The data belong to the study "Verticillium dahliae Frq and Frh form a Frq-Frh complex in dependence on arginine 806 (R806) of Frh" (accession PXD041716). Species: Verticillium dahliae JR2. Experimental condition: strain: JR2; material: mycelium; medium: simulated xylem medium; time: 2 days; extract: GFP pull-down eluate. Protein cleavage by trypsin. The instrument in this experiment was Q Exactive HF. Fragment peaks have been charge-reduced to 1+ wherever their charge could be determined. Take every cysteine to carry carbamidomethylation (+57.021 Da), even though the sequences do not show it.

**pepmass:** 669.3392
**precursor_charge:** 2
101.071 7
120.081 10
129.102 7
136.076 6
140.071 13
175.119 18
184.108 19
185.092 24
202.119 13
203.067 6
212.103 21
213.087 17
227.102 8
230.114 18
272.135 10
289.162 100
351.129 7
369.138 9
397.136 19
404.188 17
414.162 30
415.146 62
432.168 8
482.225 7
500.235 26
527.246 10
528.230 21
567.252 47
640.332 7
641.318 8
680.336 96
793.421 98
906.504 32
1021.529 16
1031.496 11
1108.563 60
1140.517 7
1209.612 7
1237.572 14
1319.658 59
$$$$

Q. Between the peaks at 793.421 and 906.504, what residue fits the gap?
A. Observed difference: 113.083. Matching residue: leucine or isoleucine (L/I). Residue mass: 113.084.

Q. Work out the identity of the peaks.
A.
* 289.162 = y2
* 793.421 = y6
* 680.336 = y5
* 415.146 = b4-17
* 1108.563 = y9
* 567.252 = y4
* 906.504 = y7
* 414.162 = b4-18
* 528.230 = b5-17
* 212.103 = b2-18
* 230.114 = b2
* 175.119 = y1
* 213.087 = b2-17
* 404.188 = y3
* 1021.529 = y8
* 202.119 = a2
* 1031.496 = b9-18
* 527.246 = b5-18
* 272.135 = y2-17
* 641.318 = b6-17
* 432.168 = b4
* 1209.612 = y10
* 640.332 = b6-18
* 101.071 = a1
* 136.076 = immonium Y
* 203.067 = internal SD

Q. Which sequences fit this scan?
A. QTSDIILYDNR (99%)

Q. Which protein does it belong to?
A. Coatomer subunit zeta (BJF96_g1971, A0A2J8E4T5), residues 69 to 79.

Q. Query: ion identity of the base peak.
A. You are looking at y2 at m/z 289.162, which corresponds to the last 2 residues (NR), charge 1+.